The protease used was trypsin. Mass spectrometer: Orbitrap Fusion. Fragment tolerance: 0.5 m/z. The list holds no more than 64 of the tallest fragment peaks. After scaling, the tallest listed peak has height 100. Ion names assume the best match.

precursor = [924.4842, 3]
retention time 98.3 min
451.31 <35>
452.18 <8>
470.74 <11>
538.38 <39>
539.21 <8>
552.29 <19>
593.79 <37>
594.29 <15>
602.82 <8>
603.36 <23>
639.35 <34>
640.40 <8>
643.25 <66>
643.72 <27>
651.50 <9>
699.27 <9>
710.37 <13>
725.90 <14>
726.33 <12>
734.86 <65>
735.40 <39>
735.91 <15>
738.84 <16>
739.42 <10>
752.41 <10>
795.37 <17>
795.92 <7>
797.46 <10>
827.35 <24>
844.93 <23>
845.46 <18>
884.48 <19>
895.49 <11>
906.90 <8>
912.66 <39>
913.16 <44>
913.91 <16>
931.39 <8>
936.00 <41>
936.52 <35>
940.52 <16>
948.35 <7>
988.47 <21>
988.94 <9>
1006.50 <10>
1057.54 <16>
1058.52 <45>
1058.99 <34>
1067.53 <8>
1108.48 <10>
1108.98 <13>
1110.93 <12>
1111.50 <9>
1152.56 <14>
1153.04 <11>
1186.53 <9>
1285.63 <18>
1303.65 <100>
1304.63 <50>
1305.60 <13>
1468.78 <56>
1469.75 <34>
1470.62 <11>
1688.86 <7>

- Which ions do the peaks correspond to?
  451.31: y1 +K[TMTpro], 538.38: y2 +S, 651.50: y3 +L, 752.41: y4 +T, 1057.54: y7 +GTM[Oxidation], 1468.78: y10 +PWQ, 734.86: y10++, 1110.93: y16++, 552.29: b2 +[TMTpro]-C[Carbamidomethyl]S, 699.27: b3 +F, 827.35: b4 +Q, 940.52: b5 +I, 470.74: b5++, 602.82: b7++ +YT, 1303.65: b8 +V, 725.90: y10-H2O++, 1186.53: b7-H2O, 1285.63: b8-H2O, 452.18: y1 M+1, 539.21: y2 M+1, 1304.63: b8 M+1, 1469.75: y10 M+1

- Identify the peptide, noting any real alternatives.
  [TMTpro]-C[Carbamidomethyl]SFQIYTVPWQGTM[Oxidation]TLSK[TMTpro] (99%)

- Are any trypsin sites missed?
  The peptide contains none.

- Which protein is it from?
  Cystatin-C (CST3, O19092), residues 123 to 140 (not unique: other genes encoding it, 1).

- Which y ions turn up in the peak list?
  y1, y2, y3, y4, y7, y10 and y16.

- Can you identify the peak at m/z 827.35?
  The ion b4 accounts for m/z 827.35: the first 4 residues (CSFQ), charge 1+.